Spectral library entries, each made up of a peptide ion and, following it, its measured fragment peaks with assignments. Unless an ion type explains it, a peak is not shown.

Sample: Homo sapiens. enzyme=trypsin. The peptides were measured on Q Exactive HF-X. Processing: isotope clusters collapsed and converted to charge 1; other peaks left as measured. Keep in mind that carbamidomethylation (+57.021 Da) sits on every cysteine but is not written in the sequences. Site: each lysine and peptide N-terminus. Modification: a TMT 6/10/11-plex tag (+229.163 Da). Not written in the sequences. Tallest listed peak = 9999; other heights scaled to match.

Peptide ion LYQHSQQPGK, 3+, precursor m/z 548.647
101.071 -> I=1138 Imm-Q
110.071 -> I=7048 Imm-H
136.076 -> I=2514 Imm-Y
216.098 -> I=797 internal SQ
230.170 -> I=4815 intact tag
292.129 -> I=406 internal YQ
315.259 -> I=546 a1
343.254 -> I=1488 b1
376.276 -> I=4132 y1
420.732 -> I=1032 b5-H2O^2
433.297 -> I=2943 y2
484.760 -> I=545 b6-H2O^2
493.768 -> I=518 b6^2
506.317 -> I=2770 b2
530.350 -> I=9999 y3
606.382 -> I=1071 a3
634.376 -> I=6828 b3
640.397 -> I=552 y4-H2O
641.381 -> I=1454 y4-NH3
743.440 -> I=1522 a4
769.435 -> I=419 y5-NH3
771.435 -> I=3158 b4
858.465 -> I=2794 b5
Estimated confidence: 99%

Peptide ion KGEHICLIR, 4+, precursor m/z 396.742
110.071 -> I=9999 Imm-H
112.087 -> I=425 Imm-R-NH3
133.043 -> I=887 Imm-C(cam)
158.092 -> I=1359 y1-NH3
175.119 -> I=4560 y1
230.170 -> I=2900 intact tag
246.127 -> I=2815 internal IC-CO
271.177 -> I=1161 y2-NH3
274.122 -> I=1953 internal IC
288.203 -> I=909 y2
294.217 -> I=334 b1^2
384.261 -> I=356 y3-NH3
387.206 -> I=661 internal ICL
401.288 -> I=1317 y3
544.292 -> I=480 y4-NH3
561.317 -> I=5341 y4
644.450 -> I=1140 b2
674.402 -> I=533 y5
745.497 -> I=8627 a3
773.492 -> I=9613 b3
882.556 -> I=8896 a4
910.551 -> I=2927 b4
Estimated confidence: 99%

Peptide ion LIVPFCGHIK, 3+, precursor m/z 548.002
110.071 -> I=5737 Imm-H
120.081 -> I=914 Imm-F
133.043 -> I=1232 Imm-C(cam)
167.093 -> I=1032 internal GH-CO
195.088 -> I=908 internal GH
217.133 -> I=682 internal PF-CO
230.170 -> I=4138 intact tag
245.128 -> I=347 internal PF
315.259 -> I=868 a1
355.119 -> I=601 internal CGH
376.276 -> I=6645 y1
428.344 -> I=439 a2
456.338 -> I=4956 b2
489.360 -> I=5331 y2
527.412 -> I=659 a3
555.407 -> I=9999 b3
626.419 -> I=2423 y3
652.460 -> I=298 b4
683.441 -> I=1788 y4
799.529 -> I=452 b5
843.471 -> I=1476 y5
1087.594 -> I=699 y7
1088.595 -> I=721 y7 isotope
Estimated confidence: 99%